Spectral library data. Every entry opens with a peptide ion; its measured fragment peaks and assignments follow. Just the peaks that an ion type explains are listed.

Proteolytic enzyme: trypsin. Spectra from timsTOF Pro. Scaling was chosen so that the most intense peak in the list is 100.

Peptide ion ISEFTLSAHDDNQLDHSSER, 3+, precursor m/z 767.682
(478.223, 4) (y4)
(560.266, 6) (b5-18)
(615.280, 18) (y5)
(658.280, 8) (y11(2+))
(718.299, 5) (y12-17(2+))
(718.796, 6) (y12-17(2+) M+1)
(726.812, 17) (y12(2+))
(762.337, 14) (y13(2+))
(843.881, 7) (b15(2+))
(1505.615, 13) (y13-18)
(1523.631, 20) (y13)
(1592.668, 12) (y14-18)
(1610.678, 43) (y14)
(1723.760, 40) (y15)
(1824.803, 37) (y16)
(1971.881, 38) (y17)
(2082.934, 7) (y18-18)
(2100.916, 33) (y18)
(2169.924, 16) (y19-18)
(2187.938, 100) (y19)
Probability correct: 99%

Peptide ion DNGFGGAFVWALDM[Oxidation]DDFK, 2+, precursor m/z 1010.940
(406.169, 6) (a4)
(434.163, 7) (b4)
(591.247, 6) (a7)
(619.242, 11) (b7)
(671.265, 16) (y5)
(738.313, 13) (a8)
(766.311, 20) (b8)
(786.294, 39) (y6)
(865.378, 23) (b9)
(896.396, 7) (y16(2+))
(899.372, 17) (y7)
(970.414, 37) (y8)
(1002.430, 23) (precursor-17(2+))
(1051.463, 10) (b10)
(1122.492, 9) (b11)
(1156.495, 70) (y9)
(1402.624, 17) (y11)
(1587.708, 8) (y14)
(1588.702, 11) (y14 M+1)
(1791.791, 12) (y16)
(2020.865, 100) (precursor)
Probability correct: 99%